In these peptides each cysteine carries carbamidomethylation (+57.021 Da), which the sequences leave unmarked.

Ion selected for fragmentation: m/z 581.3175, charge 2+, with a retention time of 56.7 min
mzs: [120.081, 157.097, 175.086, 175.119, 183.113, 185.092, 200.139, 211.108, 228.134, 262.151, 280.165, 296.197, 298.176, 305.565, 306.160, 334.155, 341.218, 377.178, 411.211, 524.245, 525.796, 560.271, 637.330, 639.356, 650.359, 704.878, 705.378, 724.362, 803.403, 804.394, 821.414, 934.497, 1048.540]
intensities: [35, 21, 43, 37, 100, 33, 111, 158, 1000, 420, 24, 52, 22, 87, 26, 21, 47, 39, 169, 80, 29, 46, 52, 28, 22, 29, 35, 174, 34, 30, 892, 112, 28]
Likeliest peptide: LNLPSLFDSR
Confidence: very high
Monoisotopic mass: 1160.6190 Da; Error: +1.3 ppm; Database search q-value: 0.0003; Protein: Collagen alpha-1(IX) chain (Col9a1, Q05722); Protein positions: 170-179; Taxon: Mus musculus; Measured neutral mass: 1160.620 Da; Cleavage: one end was not made by the enzyme
Explained peaks: 175.119 is y1; 262.151 is y2; 377.178 is y3; 524.245 is y4; 637.330 is y5; 724.362 is y6; 821.414 is y7; 411.211 is y7(2+); 934.497 is y8; 1048.540 is y9; 228.134 is b2; 341.218 is b3; 803.403 is y7-H2O; 804.394 is y7-NH3; 211.108 is b2-NH3; 200.139 is a2; 157.097 is internal PS-CO; 185.092 is internal PS; 280.165 is internal LPS-H2O; 298.176 is internal LPS; 560.271 is internal PSLFD; 120.081 is immonium F

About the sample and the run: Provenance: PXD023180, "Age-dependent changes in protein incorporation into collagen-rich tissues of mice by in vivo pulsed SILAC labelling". Biological source: Mus musculus. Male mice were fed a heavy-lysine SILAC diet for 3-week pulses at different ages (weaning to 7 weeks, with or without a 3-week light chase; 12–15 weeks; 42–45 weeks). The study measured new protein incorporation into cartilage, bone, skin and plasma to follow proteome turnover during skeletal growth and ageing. Sample conditions: treatment: pulsed SILAC heavy lysine diet. The enzyme used for digestion was trypsin. Peptides were fragmented with HCD.